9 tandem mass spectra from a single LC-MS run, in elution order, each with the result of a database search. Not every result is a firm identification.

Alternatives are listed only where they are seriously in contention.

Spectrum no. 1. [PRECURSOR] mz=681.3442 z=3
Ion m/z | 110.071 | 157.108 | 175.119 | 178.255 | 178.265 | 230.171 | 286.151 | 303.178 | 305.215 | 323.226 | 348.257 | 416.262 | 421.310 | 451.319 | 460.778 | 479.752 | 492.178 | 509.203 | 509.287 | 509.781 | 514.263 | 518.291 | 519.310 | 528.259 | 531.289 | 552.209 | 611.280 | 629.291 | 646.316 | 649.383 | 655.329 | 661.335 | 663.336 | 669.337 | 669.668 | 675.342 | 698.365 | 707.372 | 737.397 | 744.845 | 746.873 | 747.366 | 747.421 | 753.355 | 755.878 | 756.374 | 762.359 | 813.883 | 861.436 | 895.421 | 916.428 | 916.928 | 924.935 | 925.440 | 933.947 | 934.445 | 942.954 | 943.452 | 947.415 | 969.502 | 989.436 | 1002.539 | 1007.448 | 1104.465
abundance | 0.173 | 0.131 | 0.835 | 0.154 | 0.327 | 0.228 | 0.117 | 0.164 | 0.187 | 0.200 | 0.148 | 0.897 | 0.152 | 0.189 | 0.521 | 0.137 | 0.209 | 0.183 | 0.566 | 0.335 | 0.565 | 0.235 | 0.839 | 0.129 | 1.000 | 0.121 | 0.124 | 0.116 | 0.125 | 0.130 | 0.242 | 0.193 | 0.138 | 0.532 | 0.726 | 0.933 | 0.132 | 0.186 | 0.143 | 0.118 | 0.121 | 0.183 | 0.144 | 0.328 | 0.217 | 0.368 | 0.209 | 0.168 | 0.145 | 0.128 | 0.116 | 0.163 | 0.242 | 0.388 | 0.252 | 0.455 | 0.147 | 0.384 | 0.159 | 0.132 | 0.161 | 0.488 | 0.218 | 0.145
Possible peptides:
  [TMTpro]-VDVERDNLIDDLQR, carrying a calcium ion in place of two protons (+37.947 Da) at an undetermined site: 0.90
Taxon: Mus musculus
Measured neutral mass: 2041.011 Da
Assignments:
m/z 157.11: y_1-H2O
m/z 175.12: y_1
m/z 286.15: y_2-NH3
m/z 303.18: y_2
m/z 305.22: intact tag
m/z 416.26: y_3
m/z 509.78: b_6 2+
m/z 514.26: y_4-NH3
m/z 519.31: b_2
m/z 531.29: y_4
m/z 675.34: precursor-H2O 3+
m/z 747.37: b_10-H2O 2+
m/z 747.42: b_4
m/z 753.36: y_12-H2O 2+
m/z 756.37: b_10 2+
m/z 762.36: y_12 2+
m/z 813.88: b_11 2+
m/z 1007.45: y_8-NH3

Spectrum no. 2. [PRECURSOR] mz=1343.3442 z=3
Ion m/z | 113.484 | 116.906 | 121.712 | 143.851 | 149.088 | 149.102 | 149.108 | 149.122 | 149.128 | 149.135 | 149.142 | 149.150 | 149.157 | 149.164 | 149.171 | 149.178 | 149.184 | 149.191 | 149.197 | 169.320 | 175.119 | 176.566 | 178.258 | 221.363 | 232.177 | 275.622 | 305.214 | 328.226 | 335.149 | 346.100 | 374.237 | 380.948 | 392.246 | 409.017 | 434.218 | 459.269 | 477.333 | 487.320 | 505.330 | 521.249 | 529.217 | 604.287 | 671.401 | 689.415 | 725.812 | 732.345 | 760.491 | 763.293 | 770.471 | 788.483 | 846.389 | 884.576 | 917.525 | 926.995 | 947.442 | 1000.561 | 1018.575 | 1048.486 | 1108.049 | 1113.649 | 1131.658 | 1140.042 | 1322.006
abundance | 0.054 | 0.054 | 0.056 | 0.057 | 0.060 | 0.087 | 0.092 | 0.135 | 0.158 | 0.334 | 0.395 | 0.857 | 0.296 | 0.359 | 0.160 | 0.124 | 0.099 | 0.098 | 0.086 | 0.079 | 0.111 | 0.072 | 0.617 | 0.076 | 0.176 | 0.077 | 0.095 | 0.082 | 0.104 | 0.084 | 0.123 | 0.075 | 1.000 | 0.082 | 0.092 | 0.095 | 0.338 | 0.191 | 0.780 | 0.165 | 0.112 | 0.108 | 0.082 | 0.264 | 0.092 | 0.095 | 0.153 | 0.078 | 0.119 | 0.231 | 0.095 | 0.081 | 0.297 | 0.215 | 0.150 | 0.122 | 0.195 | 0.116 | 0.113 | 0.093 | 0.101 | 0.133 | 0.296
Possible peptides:
  [TMTpro]-SLPSVETLGC[Carbamidomethyl]TSVIC[Carbamidomethyl]SDK[TMTpro]TGTLTTNQM[Oxidation]SVC[Carbamidomethyl]R via the M+1 peak: 0.90
Explained intensity: 46%
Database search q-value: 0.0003
Measured neutral mass: 4027.011 Da (M+1 peak)
Assignments:
m/z 175.12: y_1
m/z 305.21: intact tag
m/z 335.15: y_2
m/z 392.25: b_1
m/z 434.22: y_3
m/z 477.33: a_2
m/z 487.32: b_2-H2O
m/z 505.33: b_2
m/z 521.25: y_4
m/z 604.29: y_10-H2O 2+
m/z 671.40: b_4-H2O
m/z 689.42: b_4
m/z 732.35: y_6-CH4SO
m/z 760.49: a_5
m/z 770.47: b_5-H2O
m/z 788.48: b_5
m/z 846.39: y_7-CH4SO
m/z 917.53: b_6
m/z 947.44: y_8-CH4SO
m/z 1000.56: b_7-H2O
m/z 1018.58: b_7
m/z 1048.49: y_9-CH4SO
m/z 1113.65: b_8-H2O
m/z 1131.66: b_8
m/z 1140.04: y_17 2+

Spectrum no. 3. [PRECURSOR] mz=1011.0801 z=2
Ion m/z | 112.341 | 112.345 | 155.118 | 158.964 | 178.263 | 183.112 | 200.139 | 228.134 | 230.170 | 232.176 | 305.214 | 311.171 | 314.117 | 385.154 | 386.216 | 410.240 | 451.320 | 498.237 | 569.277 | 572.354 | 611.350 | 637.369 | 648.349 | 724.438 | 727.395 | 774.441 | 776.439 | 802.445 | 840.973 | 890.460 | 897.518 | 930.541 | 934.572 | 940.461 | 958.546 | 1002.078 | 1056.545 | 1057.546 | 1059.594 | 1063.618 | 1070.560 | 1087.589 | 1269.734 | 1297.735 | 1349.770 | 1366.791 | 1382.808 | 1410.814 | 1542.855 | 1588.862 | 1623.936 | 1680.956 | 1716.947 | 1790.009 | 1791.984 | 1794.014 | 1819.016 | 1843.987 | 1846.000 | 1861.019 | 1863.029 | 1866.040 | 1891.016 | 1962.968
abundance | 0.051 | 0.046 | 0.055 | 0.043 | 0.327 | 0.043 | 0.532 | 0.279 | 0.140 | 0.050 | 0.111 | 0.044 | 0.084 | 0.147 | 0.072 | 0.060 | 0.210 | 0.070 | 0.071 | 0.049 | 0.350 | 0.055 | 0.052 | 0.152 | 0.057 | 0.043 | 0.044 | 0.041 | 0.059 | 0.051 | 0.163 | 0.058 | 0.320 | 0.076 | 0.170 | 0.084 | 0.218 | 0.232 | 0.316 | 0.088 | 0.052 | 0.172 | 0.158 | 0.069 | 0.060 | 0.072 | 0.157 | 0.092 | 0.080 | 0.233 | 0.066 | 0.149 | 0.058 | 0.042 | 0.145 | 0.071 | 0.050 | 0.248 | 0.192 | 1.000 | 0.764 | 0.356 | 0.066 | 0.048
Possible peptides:
  NILGGTVFREPIIC[Carbamidomethyl]K[TMTpro]: 0.99
Precursor mass error: -0.4 ppm
Explained intensity: 43%
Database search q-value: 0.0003
Taxon: Mus musculus
Measured neutral mass: 2020.146 Da
Assignments:
m/z 200.14: a_2
m/z 228.13: b_2
m/z 305.21: intact tag
m/z 451.32: y_1
m/z 611.35: y_2
m/z 637.37: b_7-H2O
m/z 724.44: y_3
m/z 802.45: b_8
m/z 840.97: y_12 2+
m/z 897.52: y_13 2+
m/z 934.57: y_5
m/z 958.55: b_9
m/z 1002.08: precursor-H2O 2+
m/z 1059.59: a_10
m/z 1063.62: y_6
m/z 1070.56: b_10-NH3
m/z 1087.59: b_10
m/z 1269.73: a_12
m/z 1297.74: b_12
m/z 1349.77: y_8-NH3
m/z 1366.79: y_8
m/z 1382.81: a_13
m/z 1410.81: b_13
m/z 1623.94: y_11
m/z 1680.96: y_12
m/z 1794.01: y_13

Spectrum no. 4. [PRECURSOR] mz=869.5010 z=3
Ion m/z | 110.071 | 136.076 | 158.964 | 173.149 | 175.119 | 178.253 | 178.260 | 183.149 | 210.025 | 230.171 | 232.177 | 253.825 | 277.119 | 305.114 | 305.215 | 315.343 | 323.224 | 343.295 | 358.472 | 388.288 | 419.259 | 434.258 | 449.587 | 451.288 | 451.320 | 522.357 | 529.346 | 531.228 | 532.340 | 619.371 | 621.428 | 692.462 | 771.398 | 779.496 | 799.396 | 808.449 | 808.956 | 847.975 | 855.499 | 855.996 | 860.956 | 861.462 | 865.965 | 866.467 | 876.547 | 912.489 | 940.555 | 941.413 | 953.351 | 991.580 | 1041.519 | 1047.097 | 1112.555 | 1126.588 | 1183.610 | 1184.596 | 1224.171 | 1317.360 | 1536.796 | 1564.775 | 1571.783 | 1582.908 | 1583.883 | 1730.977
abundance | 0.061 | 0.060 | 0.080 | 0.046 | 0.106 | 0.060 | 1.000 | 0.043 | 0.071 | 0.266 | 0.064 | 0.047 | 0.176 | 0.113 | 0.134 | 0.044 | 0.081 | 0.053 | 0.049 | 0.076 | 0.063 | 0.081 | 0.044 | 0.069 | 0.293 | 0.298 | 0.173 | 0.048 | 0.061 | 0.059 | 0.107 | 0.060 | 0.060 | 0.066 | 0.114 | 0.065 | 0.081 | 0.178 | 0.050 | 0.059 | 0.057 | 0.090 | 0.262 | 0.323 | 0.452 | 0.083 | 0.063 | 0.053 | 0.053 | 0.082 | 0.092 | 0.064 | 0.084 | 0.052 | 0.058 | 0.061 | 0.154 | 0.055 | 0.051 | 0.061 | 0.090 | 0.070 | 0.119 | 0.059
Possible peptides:
  [TMTpro]-EW[Dioxidation]FLEAAK[TMTpro]DPSAVAK[TMTpro]: 0.85
Precursor mass error: +9.1 ppm
Explained intensity: 39%
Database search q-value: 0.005
Measured neutral mass: 2605.481 Da
Assignments:
m/z 305.22: intact tag
m/z 434.26: b_1
m/z 451.32: y_1
m/z 522.36: y_2
m/z 619.37: AK[TMTpro]D internal
m/z 621.43: y_3
m/z 692.46: y_4
m/z 771.40: a_3
m/z 779.50: y_5
m/z 799.40: b_3
m/z 808.45: b_8 2+
m/z 808.96: b_8 2+ isotope
m/z 865.97: b_9 2+
m/z 866.47: b_9 2+ isotope
m/z 876.55: y_6
m/z 912.49: b_4
m/z 991.58: y_7
m/z 1041.52: b_5
m/z 1112.56: b_6
m/z 1183.61: b_7

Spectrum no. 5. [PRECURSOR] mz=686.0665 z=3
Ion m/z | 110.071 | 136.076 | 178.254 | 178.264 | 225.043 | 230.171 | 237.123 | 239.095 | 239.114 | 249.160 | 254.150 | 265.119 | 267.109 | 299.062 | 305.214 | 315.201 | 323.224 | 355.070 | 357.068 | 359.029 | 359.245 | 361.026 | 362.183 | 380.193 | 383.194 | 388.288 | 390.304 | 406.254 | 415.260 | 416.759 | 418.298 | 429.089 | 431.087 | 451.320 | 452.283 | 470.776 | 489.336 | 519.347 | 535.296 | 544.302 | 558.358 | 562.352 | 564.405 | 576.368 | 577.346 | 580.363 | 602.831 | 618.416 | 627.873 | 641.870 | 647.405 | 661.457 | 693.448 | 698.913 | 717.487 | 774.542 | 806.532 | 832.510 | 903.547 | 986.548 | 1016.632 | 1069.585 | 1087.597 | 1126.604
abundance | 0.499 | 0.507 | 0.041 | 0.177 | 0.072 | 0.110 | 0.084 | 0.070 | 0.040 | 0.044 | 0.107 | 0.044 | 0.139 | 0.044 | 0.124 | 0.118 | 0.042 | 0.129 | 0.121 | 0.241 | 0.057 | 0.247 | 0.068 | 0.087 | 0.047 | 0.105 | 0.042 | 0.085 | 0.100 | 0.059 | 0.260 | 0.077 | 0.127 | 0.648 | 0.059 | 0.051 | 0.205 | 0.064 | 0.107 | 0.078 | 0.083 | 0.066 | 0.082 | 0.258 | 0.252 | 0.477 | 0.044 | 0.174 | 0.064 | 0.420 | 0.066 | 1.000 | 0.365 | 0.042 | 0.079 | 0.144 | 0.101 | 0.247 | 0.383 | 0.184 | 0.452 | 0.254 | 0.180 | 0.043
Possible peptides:
  [TMTpro]-LASAD[Dehydrated]IETYLLEK[TMTpro]: 0.60
  [TMTpro]-LASADIE[Dehydrated]TYLLEK[TMTpro]: 0.25
The doubt is over which residue is modified.
Measured neutral mass: 2055.178 Da
Assignments (top candidate):
m/z 136.08: Imm-Y
m/z 305.21: intact tag
m/z 390.30: a_1
m/z 418.30: b_1
m/z 451.32: y_1
m/z 489.34: b_2
m/z 558.36: b_3-H2O
m/z 562.35: y_2-H2O
m/z 576.37: b_3
m/z 580.36: y_2
m/z 647.41: b_4
m/z 693.45: y_3
m/z 806.53: y_4
m/z 986.55: b_7
m/z 1069.59: b_8-H2O
m/z 1087.60: b_8

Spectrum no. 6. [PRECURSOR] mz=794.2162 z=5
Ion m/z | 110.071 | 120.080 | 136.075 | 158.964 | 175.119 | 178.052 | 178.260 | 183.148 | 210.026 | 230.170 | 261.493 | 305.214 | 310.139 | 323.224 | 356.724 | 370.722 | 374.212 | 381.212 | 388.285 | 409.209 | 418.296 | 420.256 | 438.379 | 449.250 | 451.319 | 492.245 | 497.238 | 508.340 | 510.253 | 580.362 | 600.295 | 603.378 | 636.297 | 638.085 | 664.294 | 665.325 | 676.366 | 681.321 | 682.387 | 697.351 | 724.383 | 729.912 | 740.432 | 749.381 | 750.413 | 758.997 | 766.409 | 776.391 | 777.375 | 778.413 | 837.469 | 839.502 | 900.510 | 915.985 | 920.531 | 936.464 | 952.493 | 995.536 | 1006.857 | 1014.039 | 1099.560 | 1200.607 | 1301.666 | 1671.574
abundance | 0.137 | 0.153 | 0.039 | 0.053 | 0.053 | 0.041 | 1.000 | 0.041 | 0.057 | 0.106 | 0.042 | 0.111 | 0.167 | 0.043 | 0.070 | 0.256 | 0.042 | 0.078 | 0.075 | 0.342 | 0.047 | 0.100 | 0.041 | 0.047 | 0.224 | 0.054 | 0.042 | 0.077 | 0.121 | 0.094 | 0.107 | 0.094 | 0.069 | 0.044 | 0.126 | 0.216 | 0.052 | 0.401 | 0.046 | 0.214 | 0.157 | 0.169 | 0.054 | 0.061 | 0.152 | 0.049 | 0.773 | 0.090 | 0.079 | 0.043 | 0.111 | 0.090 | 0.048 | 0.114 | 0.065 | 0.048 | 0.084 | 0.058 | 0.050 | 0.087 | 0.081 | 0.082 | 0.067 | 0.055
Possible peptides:
  [TMTpro]-LGQHVPTLHPTSEELTIAGMTFTTFDLGGHVQAR via the M+1 peak: 0.90
Explained intensity: 26%
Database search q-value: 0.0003
Taxon: Mus musculus
Measured neutral mass: 3966.045 Da (M+1 peak)
Assignments:
m/z 110.07: Imm-H
m/z 120.08: Imm-F
m/z 175.12: y_1
m/z 305.21: intact tag
m/z 370.72: b_4 2+
m/z 374.21: y_3
m/z 418.30: b_1
m/z 420.26: b_5 2+
m/z 449.25: PTLH internal
m/z 497.24: FTTF internal
m/z 603.38: b_3
m/z 724.38: y_7
m/z 740.43: b_4
m/z 837.47: y_8
m/z 839.50: b_5
m/z 915.99: b_14 2+
m/z 952.49: y_9
m/z 1014.04: b_16-H2O 2+
m/z 1099.56: y_10
m/z 1200.61: y_11
m/z 1301.67: y_12

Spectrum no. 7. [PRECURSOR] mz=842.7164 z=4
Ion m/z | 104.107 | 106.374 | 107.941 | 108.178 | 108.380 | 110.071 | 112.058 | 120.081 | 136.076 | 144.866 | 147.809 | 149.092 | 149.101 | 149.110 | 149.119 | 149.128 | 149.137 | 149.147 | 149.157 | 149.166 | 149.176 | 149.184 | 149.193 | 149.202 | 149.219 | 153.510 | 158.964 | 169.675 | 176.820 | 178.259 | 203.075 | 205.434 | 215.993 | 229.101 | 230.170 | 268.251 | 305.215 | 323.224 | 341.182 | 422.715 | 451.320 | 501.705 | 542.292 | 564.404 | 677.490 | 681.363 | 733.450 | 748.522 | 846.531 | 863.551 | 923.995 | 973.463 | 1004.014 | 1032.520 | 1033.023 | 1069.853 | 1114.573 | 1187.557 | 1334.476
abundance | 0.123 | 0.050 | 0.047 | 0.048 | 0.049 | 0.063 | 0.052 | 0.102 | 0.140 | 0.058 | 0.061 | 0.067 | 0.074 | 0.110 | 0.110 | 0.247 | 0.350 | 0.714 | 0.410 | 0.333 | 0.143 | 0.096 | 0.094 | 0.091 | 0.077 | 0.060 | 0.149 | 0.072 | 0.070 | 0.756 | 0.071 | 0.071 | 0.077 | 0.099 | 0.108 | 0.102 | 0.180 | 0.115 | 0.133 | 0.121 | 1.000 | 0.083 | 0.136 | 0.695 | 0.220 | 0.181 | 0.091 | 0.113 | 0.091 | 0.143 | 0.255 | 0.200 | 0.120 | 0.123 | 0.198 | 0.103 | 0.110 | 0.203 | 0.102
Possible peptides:
  [TMTpro]-M[Oxidation]QTYEVDLNK[TMTpro]C[Carbamidomethyl]GPMVLDALIK[TMTpro] via the M+1 peak: 0.99
Explained intensity: 38%
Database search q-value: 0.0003
Taxon: Mus musculus
Measured neutral mass: 3366.836 Da (M+1 peak)
Assignments:
m/z 136.08: Imm-Y
m/z 305.22: intact tag
m/z 451.32: y_1
m/z 564.40: y_2
m/z 677.49: y_3
m/z 681.36: b_3
m/z 748.52: y_4
m/z 846.53: y_5-NH3
m/z 863.55: y_5
m/z 924.00: b_10 2+
m/z 973.46: b_5
m/z 1004.01: b_11 2+
m/z 1032.52: b_12 2+
m/z 1033.02: b_12 2+ isotope
m/z 1187.56: b_7

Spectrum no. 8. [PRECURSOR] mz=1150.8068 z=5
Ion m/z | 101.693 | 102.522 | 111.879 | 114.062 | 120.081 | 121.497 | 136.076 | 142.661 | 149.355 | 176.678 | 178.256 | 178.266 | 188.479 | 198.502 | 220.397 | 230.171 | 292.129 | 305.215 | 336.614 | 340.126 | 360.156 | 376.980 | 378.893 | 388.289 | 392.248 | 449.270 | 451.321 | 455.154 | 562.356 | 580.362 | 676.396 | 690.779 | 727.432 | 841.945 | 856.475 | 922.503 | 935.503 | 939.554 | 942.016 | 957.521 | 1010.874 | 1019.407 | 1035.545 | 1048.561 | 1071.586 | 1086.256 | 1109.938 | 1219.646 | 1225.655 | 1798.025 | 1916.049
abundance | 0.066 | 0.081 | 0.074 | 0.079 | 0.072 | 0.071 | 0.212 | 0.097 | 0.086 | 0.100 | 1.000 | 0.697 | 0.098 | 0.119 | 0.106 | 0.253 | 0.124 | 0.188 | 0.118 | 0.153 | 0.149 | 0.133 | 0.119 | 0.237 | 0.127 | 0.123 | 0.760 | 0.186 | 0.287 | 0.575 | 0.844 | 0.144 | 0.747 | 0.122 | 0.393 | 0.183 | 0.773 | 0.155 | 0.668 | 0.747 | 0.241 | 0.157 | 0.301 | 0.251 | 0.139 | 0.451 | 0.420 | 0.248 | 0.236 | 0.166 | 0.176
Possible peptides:
  [TMTpro]-SGINPFDSQEAK[TMTpro]PYK[TMTpro]NDPEILAMTNLVSAYQNNDITEFEK[TMTpro] via the M+2 peak: 0.60
  [TMTpro]-SGINPFDSQEAK[TMTpro]PYK[TMTpro]NDPEILAMTN[Deamidated]LVSAYQNNDITEFEK[TMTpro] via the M+1 peak: 0.05
  [TMTpro]-SGINPFDSQEAK[TMTpro]PYK[TMTpro]N[Deamidated]DPEILAMTNLVSAYQNNDITEFEK[TMTpro] via the M+1 peak: 0.05
  [TMTpro]-SGINPFDSQEAK[TMTpro]PYK[TMTpro]NDPEILAMTNLVSAYQNN[Deamidated]DITEFEK[TMTpro] via the M+1 peak: 0.05
Deamidation and a 13C precursor both add about 1 Da.
Measured neutral mass: 5748.998 Da (M+2 peak)
Assignments (top candidate):
m/z 120.08: Imm-F
m/z 136.08: Imm-Y
m/z 292.13: YQ internal
m/z 305.22: intact tag
m/z 360.16: PFD internal
m/z 392.25: b_1
m/z 449.27: b_2
m/z 451.32: y_1
m/z 562.36: b_3
m/z 580.36: y_2
m/z 676.40: b_4
m/z 727.43: y_3
m/z 856.48: y_4
m/z 935.50: b_17 3+
m/z 942.02: b_12 2+
m/z 957.52: y_5
m/z 1010.87: b_19 3+
m/z 1035.55: b_7
m/z 1048.56: b_20 3+
m/z 1086.26: b_21 3+
m/z 1109.94: b_22 3+

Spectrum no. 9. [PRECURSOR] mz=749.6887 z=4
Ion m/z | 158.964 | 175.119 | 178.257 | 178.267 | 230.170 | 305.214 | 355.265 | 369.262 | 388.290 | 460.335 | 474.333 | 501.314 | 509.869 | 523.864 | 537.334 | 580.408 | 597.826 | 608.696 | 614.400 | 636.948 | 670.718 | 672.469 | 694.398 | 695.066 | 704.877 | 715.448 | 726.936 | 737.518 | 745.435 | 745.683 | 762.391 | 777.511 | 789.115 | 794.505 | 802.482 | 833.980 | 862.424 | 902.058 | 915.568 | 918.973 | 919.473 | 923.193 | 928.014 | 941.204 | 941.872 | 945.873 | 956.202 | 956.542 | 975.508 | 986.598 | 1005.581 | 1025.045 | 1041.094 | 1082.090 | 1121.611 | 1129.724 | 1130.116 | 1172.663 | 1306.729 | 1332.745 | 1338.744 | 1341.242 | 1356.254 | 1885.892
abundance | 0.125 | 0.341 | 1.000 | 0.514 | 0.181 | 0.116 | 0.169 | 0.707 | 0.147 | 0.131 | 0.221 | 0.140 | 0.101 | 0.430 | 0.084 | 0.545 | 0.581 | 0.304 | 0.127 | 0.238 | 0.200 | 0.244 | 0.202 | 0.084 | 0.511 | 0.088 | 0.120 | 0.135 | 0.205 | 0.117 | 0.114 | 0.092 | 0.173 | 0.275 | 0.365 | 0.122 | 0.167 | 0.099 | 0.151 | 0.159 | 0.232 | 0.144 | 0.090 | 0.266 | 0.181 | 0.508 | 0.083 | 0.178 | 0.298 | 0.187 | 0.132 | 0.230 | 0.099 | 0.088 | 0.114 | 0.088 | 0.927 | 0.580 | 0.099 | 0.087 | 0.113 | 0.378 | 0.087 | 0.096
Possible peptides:
  [TMTpro]-K[TMTpro]PLVIIAEDVDGEALSTLVLNR with a sodium ion in place of a proton (+21.982 Da); the site is not settled: 0.90
Taxon: Mus musculus
Measured neutral mass: 2994.726 Da
Assignments:
m/z 175.12: y_1
m/z 305.21: intact tag
m/z 369.26: b_1 2+
m/z 474.33: b_3 2+
m/z 501.31: y_4
m/z 523.86: b_4 2+
m/z 580.41: b_5 2+
m/z 597.83: y_11 2+
m/z 614.40: y_5
m/z 636.95: b_6 2+
m/z 672.47: b_7 2+
m/z 704.88: y_13 2+
m/z 715.45: y_6
m/z 737.52: b_1
m/z 745.44: precursor-NH3 4+
m/z 745.68: precursor-NH3 4+ isotope
m/z 762.39: y_14 2+
m/z 794.51: b_9 2+
m/z 802.48: y_7
m/z 862.42: y_16 2+
m/z 915.57: y_8
m/z 918.97: y_17 2+
m/z 919.47: y_17 2+ isotope
m/z 975.51: y_18 2+
m/z 986.60: y_9
m/z 1005.58: b_13 2+
m/z 1025.05: y_19 2+
m/z 1041.09: b_14 2+
m/z 1121.61: y_21-NH3 2+
m/z 1130.12: y_21 2+

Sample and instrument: The sample under study is from Mus musculus. Experimental condition: material: heart. Protease: trypsin. Fragmentation by HCD; spectra measured on Orbitrap Fusion Lumos.